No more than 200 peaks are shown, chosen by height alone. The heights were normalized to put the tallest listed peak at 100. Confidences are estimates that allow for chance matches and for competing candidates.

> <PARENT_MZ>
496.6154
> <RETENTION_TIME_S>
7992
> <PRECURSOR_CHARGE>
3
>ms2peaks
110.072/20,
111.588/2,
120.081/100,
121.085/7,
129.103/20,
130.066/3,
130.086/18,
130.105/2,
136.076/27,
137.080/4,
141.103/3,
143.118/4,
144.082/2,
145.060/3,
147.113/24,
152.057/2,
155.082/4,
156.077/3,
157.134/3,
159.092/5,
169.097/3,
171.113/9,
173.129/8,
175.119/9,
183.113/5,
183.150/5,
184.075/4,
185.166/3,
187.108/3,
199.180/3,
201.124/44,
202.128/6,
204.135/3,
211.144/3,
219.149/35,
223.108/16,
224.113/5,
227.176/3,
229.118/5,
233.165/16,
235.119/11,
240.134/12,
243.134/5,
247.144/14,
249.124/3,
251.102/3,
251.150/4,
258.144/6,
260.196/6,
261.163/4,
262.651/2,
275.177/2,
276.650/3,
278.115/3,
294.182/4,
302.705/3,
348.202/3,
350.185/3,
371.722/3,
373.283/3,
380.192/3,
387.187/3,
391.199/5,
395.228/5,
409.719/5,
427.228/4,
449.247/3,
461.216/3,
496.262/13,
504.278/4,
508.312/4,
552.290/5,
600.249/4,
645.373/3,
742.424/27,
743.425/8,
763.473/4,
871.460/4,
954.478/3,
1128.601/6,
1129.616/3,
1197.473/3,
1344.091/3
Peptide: VFIGSLEPHLTFK
Confidence in the match: 0.99
Mods: none
Formula: C72H110N16O18
Explained intensity: 66%
Bond coverage: 10 of 12
Source protein: NeuRonal IGCAM (rig-1, H2KZQ5)
Peak labels:
110.072	H immonium
120.081	F immonium
121.085	F immonium iso1
129.103	y1-H2O
130.086	y1-NH3
130.105	y1-H2O iso1
143.118	internal-IG-CO
145.060	internal-GS
147.113	y1
171.113	internal-IG
173.129	internal-SL-CO
183.113	internal-SL-H2O
201.124	internal-SL
202.128	internal-SL iso1
219.149	a2
235.119	internal-PH
240.134	internal-IGS-H2O
243.134	internal-LE
247.144	b2
249.124	internal-TF
251.150	internal-HL
258.144	internal-IGS
294.182	y2
348.202	internal-PHL
387.187	internal-GSLE
395.228	y3
427.228	y7-H2O++
449.247	internal-PHLT
504.278	b5
508.312	y4
645.373	y5
742.424	y6
743.425	y6 iso1
871.460	y7
1128.601	y10

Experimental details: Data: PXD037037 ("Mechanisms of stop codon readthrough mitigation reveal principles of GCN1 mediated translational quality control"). The study covers Caenorhabditis elegans and Homo sapiens. The digest was prepared with trypsin. Recorded with HCD fragmentation (instrument: Q Exactive HF).